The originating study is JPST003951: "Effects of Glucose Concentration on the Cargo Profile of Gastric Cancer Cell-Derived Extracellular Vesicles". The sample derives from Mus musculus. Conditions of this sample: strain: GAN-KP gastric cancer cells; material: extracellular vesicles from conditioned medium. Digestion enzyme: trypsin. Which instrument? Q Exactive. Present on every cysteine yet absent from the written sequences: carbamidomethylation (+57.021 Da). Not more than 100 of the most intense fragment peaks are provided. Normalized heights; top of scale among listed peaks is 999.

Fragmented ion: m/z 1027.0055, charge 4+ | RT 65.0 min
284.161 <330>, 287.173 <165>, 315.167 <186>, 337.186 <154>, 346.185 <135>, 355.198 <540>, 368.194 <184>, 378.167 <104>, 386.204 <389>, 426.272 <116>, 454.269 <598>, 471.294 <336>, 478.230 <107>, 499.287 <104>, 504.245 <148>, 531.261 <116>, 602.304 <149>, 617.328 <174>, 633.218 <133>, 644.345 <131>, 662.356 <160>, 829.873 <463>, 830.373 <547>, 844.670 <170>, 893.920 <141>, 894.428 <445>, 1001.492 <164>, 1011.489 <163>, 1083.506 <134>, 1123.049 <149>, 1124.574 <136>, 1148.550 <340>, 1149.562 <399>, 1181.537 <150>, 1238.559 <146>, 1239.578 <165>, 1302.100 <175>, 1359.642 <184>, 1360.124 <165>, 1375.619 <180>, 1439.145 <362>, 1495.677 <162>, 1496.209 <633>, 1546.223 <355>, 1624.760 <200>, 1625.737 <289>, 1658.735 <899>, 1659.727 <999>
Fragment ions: 602.304 (y5) | 1181.537 (y11) | 1238.559 (y12 +G) | 1375.619 (y13 +H) | 1658.735 (y16 +PGE) | 829.873 (y16++) | 893.920 (y17++ +K) | 1123.049 (y21++) | 1439.145 (y26++) | 1148.550 (y32+++) | 386.204 (b5) | 499.287 (b6 +L) | 662.356 (b7 +Y) | 368.194 (b5-H2O) | 644.345 (b7-H2O) | 471.294 (a6) | 284.161 (internal PVS) | 315.167 (internal LSGG) | 355.198 (internal PVSA) | 454.269 (internal PVSAV) | 830.373 (y16++ isotope) | 1659.727 (y16 isotope)
Rank 1: ALSGGLYPVSAVLCDDEIMLTIKPGEHGSTYGGNPLGCR (very likely)
PTMs: only the fixed ones | Elemental formula: C177H282N48O58S3 | Backbone bonds with an ion: 11 of 38 | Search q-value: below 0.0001 | Organism: Mus musculus | Order not fixed by the main ion series: A1-G5, P8-L13, C14-I18, M19-I22, P24-E26, S29-N34, P35-R39